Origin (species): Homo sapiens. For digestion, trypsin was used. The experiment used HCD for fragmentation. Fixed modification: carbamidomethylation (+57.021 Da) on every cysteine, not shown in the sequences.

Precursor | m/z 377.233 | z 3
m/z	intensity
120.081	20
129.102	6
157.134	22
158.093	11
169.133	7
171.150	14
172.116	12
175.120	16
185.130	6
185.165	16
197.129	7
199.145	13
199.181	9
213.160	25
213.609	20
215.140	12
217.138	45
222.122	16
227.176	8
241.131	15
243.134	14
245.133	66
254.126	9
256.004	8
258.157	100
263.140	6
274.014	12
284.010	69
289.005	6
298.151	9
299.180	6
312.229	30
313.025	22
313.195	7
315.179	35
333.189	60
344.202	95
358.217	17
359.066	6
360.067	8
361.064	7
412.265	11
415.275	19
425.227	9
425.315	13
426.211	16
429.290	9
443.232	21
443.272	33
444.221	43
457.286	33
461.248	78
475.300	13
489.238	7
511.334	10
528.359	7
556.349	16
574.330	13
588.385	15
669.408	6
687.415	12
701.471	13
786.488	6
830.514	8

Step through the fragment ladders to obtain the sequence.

Precursor m/z 377.233 at 3+ works out to 1128.677 Da neutral mass.

y-ion ladder, read starting at the C-terminus, from H2O plus a proton (19.018):
y1 175.120: +156.102 = R
y3 333.189: +158.069 = a gap, perhaps A + S, or G + T
y4 461.248: +128.059 = Q
y5 574.330: +113.082 = L/I
y6 687.415: +113.085 = L/I
y7 786.488: +99.073 = V
Spacing between the final y ion and MH+: 343.20 = a stretch that the mass alone does not identify

Reading from the N-terminal end, the b series starts at a proton (1.007):
b2 245.133: +244.126 = a gap, perhaps F + P, or L/I + M
b3 344.202: +99.069 = V
b4 443.272: +99.070 = V
b5 556.349: +113.077 = L/I

Combined: [gap 244.126]VVLLQ[gap 158.069]R. These steps give only the mass of each gap. L stands for leucine or isoleucine, which have the same mass.

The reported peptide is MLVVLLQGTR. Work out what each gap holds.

244.126: ML, 244.125 by calculation
158.069: GT, 158.069 by calculation
The whole peptide comes to 1128.669 Da, against 1128.677 measured.

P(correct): 0.99
Fragment assignments: {"y1-17": 158.09, "internal VV-28": 171.15, "y1": 175.12, "internal LV-28": 185.17, "internal VV": 199.15, "internal LL-28": 199.18, "internal LV": 213.16, "a2": 217.14, "y4-18(2+)": 222.12, "internal LL": 227.18, "b2": 245.13, "y2-18": 258.16, "internal LVV": 312.23, "y3-18": 315.18, "y3": 333.19, "b3": 344.20, "a4": 415.28, "internal LVVL": 425.32, "y4-18": 443.23, "b4": 443.27, "y4-17": 444.22, "y4": 461.25, "a5": 528.36, "b5": 556.35, "y5": 574.33, "y6-18": 669.41, "y6": 687.42, "y7": 786.49}